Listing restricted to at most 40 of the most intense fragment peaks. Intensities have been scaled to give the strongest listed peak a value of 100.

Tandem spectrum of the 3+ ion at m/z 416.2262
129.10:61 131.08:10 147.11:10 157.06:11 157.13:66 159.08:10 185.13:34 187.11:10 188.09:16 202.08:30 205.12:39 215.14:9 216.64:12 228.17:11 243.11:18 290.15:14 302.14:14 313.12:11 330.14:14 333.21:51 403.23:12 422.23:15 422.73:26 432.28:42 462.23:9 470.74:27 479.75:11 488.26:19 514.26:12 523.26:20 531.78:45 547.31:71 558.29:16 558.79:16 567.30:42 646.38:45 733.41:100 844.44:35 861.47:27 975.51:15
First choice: IASNQSVDVKK(cm) (weak); or IASNQSVDVK(cm)K (very weak)
Fragment annotation, assuming the first: int(AS-CO) 131.08; a2 157.13; int(AS) 159.08; b2 185.13; y1-H2O 187.11; y1-NH3 188.09; int(SN) 202.08; y1 205.12; y3++ 216.64; int(VK) 228.17; int(NQ) 243.11; int(SVD) 302.14; int(SNQ) 330.14; y2 333.21; y7-H2O++ 422.23; y7-NH3++ 422.73; y3 432.28; y8-NH3++ 479.75; y8++ 488.26; b5 514.26; y9-NH3++ 523.26; y9++ 531.78; y4 547.31; y10-H2O++ 558.29; y10-NH3++ 558.79; y10++ 567.30; y5 646.38; y6 733.41; y7-NH3 844.44; y7 861.47; y8 975.51

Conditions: This one is from Mus musculus. The study characterises large non-lytic cellular fragments, termed motile vesicles (MoVes), released by migrating cancer cells, and asks whether they carry genomic DNA and distinct proteins. Vesicle proteins isolated from the conditioned medium of mouse 4T1 breast cancer cells were profiled by LC-MS/MS. Only one run is deposited here, so no comparisons are supported. Proteins were digested with trypsin. Recorded on Orbitrap Fusion.